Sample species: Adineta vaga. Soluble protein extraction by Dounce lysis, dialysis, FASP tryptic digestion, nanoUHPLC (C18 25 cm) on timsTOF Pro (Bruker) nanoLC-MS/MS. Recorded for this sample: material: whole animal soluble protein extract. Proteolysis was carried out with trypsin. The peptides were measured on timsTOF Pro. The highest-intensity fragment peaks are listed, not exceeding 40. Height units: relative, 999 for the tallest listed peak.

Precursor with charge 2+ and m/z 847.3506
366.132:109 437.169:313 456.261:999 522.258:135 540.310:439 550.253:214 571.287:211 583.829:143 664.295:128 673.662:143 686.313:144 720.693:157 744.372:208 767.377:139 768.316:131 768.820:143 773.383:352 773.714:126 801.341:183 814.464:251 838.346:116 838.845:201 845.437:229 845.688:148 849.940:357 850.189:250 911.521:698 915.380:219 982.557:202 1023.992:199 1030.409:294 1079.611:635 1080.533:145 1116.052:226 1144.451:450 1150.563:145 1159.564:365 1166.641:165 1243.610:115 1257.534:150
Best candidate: ASYDLNDNDDDPSPR
Reliability: very strong
Formula: C68H100N20O31
Calculated monoisotopic mass: 1692.6863 Da
Mass error: +0.2 ppm
Matched intensity: 42%
Bond coverage: 9 of 14
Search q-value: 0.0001
Precursor neutral mass: 1692.687 Da
Residues the ladder does not order: A1-S2, Y3-D4, P12-R15
Annotated peaks: y_4 = 456.261, y_5 = 571.287, y_6 = 686.313, y_7 = 801.341, y_8 = 915.380, y_9 = 1030.409, y_10 = 1144.451, y_11 = 1257.534, y_13++ = 768.316, b_4 = 437.169, b_5 = 550.253, b_6 = 664.295, a_5 = 522.258, p-H2O++ = 838.346, p-NH3++ = 838.845, int SYD = 366.132, y_13++ isotope = 768.820